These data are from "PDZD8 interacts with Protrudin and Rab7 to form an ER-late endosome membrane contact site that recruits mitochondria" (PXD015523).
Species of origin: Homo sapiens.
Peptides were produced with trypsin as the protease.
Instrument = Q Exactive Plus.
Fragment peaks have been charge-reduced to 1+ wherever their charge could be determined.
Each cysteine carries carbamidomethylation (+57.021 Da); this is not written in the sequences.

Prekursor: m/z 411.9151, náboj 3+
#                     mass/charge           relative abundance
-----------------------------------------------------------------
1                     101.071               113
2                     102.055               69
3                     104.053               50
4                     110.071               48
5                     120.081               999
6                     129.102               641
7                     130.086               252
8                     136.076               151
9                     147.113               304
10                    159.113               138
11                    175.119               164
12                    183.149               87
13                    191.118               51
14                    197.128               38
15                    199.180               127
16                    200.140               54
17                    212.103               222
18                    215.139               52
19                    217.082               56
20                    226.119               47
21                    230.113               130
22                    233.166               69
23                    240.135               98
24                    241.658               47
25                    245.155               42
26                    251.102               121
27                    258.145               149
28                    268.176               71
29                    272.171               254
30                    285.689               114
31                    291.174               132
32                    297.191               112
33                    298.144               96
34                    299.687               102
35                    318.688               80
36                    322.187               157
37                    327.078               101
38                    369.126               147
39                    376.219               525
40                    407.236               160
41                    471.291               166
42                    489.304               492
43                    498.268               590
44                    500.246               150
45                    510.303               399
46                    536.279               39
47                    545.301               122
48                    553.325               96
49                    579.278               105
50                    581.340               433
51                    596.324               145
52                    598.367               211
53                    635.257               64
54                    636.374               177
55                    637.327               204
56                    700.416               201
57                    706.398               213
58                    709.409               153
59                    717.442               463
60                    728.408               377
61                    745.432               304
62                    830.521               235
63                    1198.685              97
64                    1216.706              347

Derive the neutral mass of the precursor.
1232.723 Da, from (m/z − 1.00728) × 3.

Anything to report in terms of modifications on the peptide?
Negative.

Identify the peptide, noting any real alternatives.
* KRLEAFLTQK (confidence 99%)

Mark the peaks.
147.113 → y1
376.219 → y3
489.304 → y4
245.155 → y4 2+
636.374 → y5
318.688 → y5 2+
553.325 → y9 2+
598.367 → b5
299.687 → b5 2+
745.432 → b6
129.102 → y1-H2O
130.086 → y1-NH3
258.145 → y2-NH3
471.291 → y4-H2O
268.176 → b2-NH3
510.303 → b4-NH3
581.340 → b5-NH3
291.174 → b5-NH3 2+
728.408 → b6-NH3
717.442 → a6
197.128 → LT-H2O internal
212.103 → TQ-H2O internal
215.139 → LT internal
230.113 → TQ internal
101.071 → imm. Q
102.055 → imm. E
120.081 → imm. F

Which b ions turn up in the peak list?
b5 and b6.

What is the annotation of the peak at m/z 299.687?
It is b5 2+ at m/z 299.687: the first 5 residues (KRLEA), charge 2+.